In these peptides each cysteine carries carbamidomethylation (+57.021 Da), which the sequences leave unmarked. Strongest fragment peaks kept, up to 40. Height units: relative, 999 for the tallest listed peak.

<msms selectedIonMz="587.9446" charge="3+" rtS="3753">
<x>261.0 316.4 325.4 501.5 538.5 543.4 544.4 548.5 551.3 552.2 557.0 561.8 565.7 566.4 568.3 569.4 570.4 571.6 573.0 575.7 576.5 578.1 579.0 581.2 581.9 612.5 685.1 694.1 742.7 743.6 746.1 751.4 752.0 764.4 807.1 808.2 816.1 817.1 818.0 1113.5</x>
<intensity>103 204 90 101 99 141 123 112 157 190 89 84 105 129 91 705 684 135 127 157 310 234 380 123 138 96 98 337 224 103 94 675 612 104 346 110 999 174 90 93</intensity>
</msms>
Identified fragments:
y(5)²⁺ or b(5)-H2O²⁺: 325.4
y(12)³⁺ or b(12)³⁺: 501.5
y(9)²⁺ or b(9)-H2O²⁺: 548.5
precursor-H2O³⁺: 581.9
y(10)²⁺: 612.5
y(11)²⁺: 694.1
y(12)²⁺ or b(12)²⁺: 751.4
y(6): 764.4
y(13)-H2O²⁺: 807.1
y(13)²⁺: 816.1
b(9): 1113.5
Leading candidate: MEDYKAFLDEKMNK, probability 99%
Mods: none; Elemental formula: C77H120N18O25S2; Calculated mass: 1760.8113 Da; Precursor error: +0.4 ppm; Explained intensity: 34%; Organism: Borreliella burgdorferi; Measured neutral mass: 1760.812 Da; Order taken from the database: E2-D3, K5-L8, E10-K14

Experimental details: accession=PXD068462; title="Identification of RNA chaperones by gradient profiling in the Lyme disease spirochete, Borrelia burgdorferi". Origin (species): Borreliella burgdorferi. Cleaved with trypsin. Instrument: LTQ Orbitrap Velos; fragmentation: CID. Expect fragment mass errors of up to 0.5 m/z.